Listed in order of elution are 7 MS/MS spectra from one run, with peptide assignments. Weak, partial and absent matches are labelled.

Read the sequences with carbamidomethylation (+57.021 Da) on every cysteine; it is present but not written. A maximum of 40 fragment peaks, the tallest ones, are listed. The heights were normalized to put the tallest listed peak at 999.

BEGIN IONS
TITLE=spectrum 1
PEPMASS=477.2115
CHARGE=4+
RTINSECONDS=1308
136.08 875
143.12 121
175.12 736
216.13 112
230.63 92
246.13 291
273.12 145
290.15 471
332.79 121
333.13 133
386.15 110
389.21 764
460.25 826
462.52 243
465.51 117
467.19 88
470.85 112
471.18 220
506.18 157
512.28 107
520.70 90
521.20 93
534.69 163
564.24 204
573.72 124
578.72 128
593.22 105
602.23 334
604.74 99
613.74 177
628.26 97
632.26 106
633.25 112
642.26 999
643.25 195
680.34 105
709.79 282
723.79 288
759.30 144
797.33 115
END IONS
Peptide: SKPGAAMVEMADGYAVDR, carrying a potassium ion in place of a proton (+37.956 Da) at an undetermined site
Match confidence: 0.90
Matched peaks:
b13++	642.26
immonium Y	136.08
y4+	460.25
y3+	389.21
y1+	175.12
y2+	290.15
b14++	723.79
b12++	613.74
y2-NH3+	273.12
b15++	759.30
y10-H2O++	573.72
y15++	797.33
b2+	216.13
b13-H2O++	633.25
b6+	512.28
y11++	632.26
y6+	680.34
b12-H2O++	604.74
y4++	230.63

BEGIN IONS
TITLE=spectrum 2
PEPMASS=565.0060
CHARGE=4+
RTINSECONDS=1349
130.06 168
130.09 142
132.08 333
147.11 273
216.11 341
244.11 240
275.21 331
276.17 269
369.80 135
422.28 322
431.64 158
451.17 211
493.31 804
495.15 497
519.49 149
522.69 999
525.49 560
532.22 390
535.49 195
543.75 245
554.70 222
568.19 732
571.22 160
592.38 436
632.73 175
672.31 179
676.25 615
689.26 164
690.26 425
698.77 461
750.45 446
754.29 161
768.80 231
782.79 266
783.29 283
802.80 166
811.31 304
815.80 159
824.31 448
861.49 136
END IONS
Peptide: GWGPHCEICPFQGTVAFKK + a calcium ion in place of two protons (+37.947 Da) (site open)
Match confidence: 0.90
Matched peaks:
y4+	493.31
b9++	568.19
b14-H2O++	824.31
y7+	750.45
y5+	592.38
b11++	690.26
a2+	216.11
y2+	275.21
y3+	422.28
b13++ 13C	783.29
y1+	147.11
int(FK)	276.17
b13++	782.79
b2+	244.11
b12++	754.29
b7++	431.64
y1-NH3+	130.09
y8-NH3+	861.49

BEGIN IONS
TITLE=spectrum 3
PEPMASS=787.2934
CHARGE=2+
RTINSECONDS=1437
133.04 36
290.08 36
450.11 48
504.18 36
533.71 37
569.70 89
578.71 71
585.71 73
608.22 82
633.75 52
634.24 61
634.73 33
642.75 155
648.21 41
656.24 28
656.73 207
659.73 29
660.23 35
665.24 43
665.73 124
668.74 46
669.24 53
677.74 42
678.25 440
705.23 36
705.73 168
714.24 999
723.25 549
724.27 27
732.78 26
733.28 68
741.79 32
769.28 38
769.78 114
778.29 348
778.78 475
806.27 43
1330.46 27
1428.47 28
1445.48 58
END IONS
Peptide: not identified

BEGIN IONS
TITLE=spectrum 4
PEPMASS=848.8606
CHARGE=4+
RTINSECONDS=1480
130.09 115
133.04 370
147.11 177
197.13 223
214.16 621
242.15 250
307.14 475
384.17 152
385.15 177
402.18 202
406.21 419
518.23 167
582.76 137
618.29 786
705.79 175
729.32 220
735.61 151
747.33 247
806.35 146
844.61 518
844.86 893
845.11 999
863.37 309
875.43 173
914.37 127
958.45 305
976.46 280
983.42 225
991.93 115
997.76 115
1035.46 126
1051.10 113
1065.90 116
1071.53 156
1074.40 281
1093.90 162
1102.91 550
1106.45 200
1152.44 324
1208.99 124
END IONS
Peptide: QICPYGSGIIVGPDDSAVDMDECKEPDVCK with a calcium ion in place of two protons (+37.947 Da); the site is not settled
Match confidence: 0.90
Matched peaks:
prec-NH3++++ 13C2	845.11
prec-NH3++++ 13C	844.86
y5+	618.29
a2+	214.16
y19++	1102.91
prec-NH3++++	844.61
y2+	307.14
y3+	406.21
immonium C(cam)	133.04
y20++	1152.44
b8+	863.37
b9-H2O+	958.45
y18++	1074.40
b9+	976.46
b2+	242.15
y6+	747.33
y6-H2O+	729.32
b3+	402.18
y1+	147.11
b3-NH3+	385.15
y11++	705.79
y7+	875.43
y8++	518.23
y19-H2O++	1093.90
b10-H2O+	1071.53
b3-H2O+	384.17
y19+++	735.61
b7+	806.35
y9++	582.76
y8+	1035.46
y21++	1208.99
y27+++	997.76
y1-NH3+	130.09
y28+++	1051.10

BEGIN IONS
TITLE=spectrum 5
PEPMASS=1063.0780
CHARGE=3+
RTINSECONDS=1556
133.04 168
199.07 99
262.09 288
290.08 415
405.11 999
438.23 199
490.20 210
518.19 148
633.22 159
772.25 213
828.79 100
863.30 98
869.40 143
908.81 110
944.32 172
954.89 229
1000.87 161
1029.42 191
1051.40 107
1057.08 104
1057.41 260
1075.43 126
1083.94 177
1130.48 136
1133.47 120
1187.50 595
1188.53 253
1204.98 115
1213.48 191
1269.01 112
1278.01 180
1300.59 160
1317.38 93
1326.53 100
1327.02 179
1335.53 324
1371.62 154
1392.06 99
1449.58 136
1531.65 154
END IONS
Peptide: CEDIDECVEEPEICALGTCSNTEGSFK and a calcium ion in place of two protons (+37.947 Da), position not fixed by the fragments
Match confidence: 0.90
Matched peaks:
b3+	405.11
y11+	1187.50
b2+	290.08
y23++	1335.53
a2+	262.09
prec-NH3+++	1057.41
a4+	490.20
y4+	438.23
y9+	1029.42
y21++	1213.48
y22++	1278.01
y23-NH3++	1327.02
y19++	1083.94
a1+	133.04
y12+	1300.59
b5+	633.22
y14+	1531.65
y13+	1371.62
b4+	518.19
y8+	869.40
y25++	1449.58
y10+	1130.48
y19-NH3++	1075.43
y20++	1133.47
y21-NH3++	1204.98
y22-H2O++	1269.01
prec-H2O+++	1057.08
y23-H2O++	1326.53
y24++	1392.06
b10+	1317.38

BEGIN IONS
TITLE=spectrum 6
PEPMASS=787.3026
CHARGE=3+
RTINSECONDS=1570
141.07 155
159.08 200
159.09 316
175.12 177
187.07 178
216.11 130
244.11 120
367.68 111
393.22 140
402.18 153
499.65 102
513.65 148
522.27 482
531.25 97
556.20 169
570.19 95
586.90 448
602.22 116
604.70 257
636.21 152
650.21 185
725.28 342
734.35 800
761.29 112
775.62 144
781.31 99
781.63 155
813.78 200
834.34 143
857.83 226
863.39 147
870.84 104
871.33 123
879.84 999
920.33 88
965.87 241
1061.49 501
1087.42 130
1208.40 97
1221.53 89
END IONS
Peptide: GEGWGDPCELCPTEPDEAFR with a calcium ion in place of two protons (+37.947 Da) (unlocalised)
Match confidence: 0.90
Matched peaks:
y14++	879.84
y6+	734.35
y9+	1061.49
y4+	522.27
y18+++	725.28
immonium W	159.09
y16++	965.87
a2+	159.08
b2+	187.07
y1+	175.12
prec-NH3+++	781.63
y7+	863.39
y3+	393.22
y18++	1087.42
y14-NH3++	871.33
b6+	602.22
y6++	367.68
y14-H2O++	870.84
prec-H2O+++	781.31
y9++	531.25
y10+	1221.53

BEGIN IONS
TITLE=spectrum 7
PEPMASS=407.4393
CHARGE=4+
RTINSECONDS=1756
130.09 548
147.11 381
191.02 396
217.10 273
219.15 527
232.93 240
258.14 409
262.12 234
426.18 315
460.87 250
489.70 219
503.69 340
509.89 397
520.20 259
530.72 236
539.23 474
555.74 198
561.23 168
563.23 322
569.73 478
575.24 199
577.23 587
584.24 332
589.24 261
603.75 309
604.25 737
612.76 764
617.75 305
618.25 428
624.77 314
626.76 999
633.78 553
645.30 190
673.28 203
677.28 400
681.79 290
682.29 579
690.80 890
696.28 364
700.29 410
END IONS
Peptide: unknown

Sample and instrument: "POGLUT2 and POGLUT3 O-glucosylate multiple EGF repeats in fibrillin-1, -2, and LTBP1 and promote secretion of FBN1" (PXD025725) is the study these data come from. The specimen is from Homo sapiens. Experimental condition: strain: HEK293T; material: recombinant protein purified from conditioned medium; genotype: wild type; protein: FBN1 C-terminal fragment. The sample was digested using trypsin. Instrument: Q Exactive (fragmentation by HCD).